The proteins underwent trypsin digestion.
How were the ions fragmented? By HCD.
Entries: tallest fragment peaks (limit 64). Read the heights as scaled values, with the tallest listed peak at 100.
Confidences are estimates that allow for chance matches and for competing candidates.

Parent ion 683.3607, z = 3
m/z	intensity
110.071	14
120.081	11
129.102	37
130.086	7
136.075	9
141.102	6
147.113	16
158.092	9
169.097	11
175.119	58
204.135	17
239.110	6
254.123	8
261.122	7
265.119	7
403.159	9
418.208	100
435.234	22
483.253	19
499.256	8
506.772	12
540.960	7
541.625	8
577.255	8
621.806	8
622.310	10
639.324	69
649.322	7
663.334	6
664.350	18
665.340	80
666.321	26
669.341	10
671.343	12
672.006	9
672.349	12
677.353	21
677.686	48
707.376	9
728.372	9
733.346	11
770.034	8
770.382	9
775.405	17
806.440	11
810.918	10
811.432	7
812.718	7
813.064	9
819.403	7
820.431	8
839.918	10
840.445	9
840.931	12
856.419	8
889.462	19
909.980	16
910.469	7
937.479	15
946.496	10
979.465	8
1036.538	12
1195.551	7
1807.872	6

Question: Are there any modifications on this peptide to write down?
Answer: No modifications to list.

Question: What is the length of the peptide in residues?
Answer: 18 residues long.

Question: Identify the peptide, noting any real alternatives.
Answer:
1. NRVESAAQRTEVLQGFSR: 99%

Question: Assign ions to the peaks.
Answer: Imm-F (120.08), y1-17 (158.09), y1 (175.12), b2-17 (254.12), b4 (499.26), b9^2 (506.77), b11^2 (621.81), b11^2 isotope (622.31), b6-18 (639.32), b12^2 (671.34), precursor-18^3 (677.35), precursor-17^3 (677.69), y6 (707.38), b7 (728.37), y14^2 (775.41), y7 (806.44), b15-18^2 (811.43), b15^2 (820.43), y15^2 (839.92), b8 (856.42), y16^2 (889.46), b17^2 (937.48), y9 (1036.54)

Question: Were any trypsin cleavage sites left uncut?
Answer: 2, located after R2 and R9.